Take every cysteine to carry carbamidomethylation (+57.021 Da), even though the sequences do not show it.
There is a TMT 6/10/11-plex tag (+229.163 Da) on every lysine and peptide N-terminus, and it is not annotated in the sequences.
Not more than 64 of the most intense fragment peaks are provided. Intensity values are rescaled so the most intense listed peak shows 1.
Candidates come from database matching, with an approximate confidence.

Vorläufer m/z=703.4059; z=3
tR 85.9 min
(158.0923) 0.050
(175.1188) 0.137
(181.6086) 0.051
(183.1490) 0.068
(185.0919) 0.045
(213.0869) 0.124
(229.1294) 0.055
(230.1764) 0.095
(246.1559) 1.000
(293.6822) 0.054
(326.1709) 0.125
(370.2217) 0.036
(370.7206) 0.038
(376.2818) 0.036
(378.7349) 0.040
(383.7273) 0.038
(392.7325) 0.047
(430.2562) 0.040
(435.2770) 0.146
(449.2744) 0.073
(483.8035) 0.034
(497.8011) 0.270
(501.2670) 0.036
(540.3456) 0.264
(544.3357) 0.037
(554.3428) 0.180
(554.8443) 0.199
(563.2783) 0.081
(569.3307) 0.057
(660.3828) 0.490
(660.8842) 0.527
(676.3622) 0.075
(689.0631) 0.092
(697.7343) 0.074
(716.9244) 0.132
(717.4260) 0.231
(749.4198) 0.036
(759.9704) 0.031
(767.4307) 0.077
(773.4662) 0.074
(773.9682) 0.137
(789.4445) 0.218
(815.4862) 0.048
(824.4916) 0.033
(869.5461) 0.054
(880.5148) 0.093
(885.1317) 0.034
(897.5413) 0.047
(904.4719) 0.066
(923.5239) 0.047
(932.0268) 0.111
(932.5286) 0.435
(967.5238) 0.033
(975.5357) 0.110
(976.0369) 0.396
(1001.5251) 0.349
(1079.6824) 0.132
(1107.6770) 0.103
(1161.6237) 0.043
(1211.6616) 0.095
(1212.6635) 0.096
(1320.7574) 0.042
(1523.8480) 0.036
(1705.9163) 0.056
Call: AERPTLPIPDLLTTDAR
Chance of being right: 99%
Modified residues: only the fixed ones
Chemical formula: C90[13C]4H159N24[15N]O29
Precursor mass error: +5.6 ppm
Share of listed intensity explained: 70%
Bonds covered: 12 of 16
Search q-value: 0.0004
From protein: Multicopper oxidase CueO (cueO, Q8X947)
Protein positions: 29-45
Taxon: Escherichia coli
Cleavage: one end was not made by the enzyme
Order taken from the database: A1-E2, P4-T5, T13-D15
Marked peaks: 158.0923 (y(1)-NH3) | 175.1188 (y(1)) | 185.0919 (internal PD-CO) | 213.0869 (internal PD) | 229.1294 (y(2)-NH3) | 246.1559 (y(2)) | 293.6822 (b(3)++) | 326.1709 (internal IPD) | 383.7273 (b(5)-H2O++) | 392.7325 (b(5)++) | 430.2562 (b(2)) | 449.2744 (b(6)++) | 497.8011 (b(7)++) | 501.2670 (y(9)++) | 554.3428 (b(8)++) | 554.8443 (b(8)++ isotope) | 563.2783 (y(5)) | 569.3307 (b(3)-NH3) | 660.3828 (b(10)++) | 660.8842 (b(10)++ isotope) | 676.3622 (y(6)) | 697.7343 (parent-NH3+++) | 716.9244 (b(11)++) | 767.4307 (b(5)-NH3) | 773.4662 (b(12)++) | 773.9682 (b(12)++ isotope) | 789.4445 (y(7)) | 815.4862 (b(13)-NH3++) | 869.5461 (a(6)) | 880.5148 (b(6)-NH3) | 897.5413 (b(6)) | 904.4719 (y(8)) | 923.5239 (b(15)-NH3++) | 932.0268 (b(15)++) | 1001.5251 (y(9)) | 1079.6824 (a(8)) | 1107.6770 (b(8)) | 1211.6616 (y(11)) | 1212.6635 (y(11) isotope)

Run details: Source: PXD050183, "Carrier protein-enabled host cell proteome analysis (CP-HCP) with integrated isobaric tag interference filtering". Source organism: Escherichia coli. Peptides were generated by digestion with trypsin. Acquired on Orbitrap Fusion with HCD.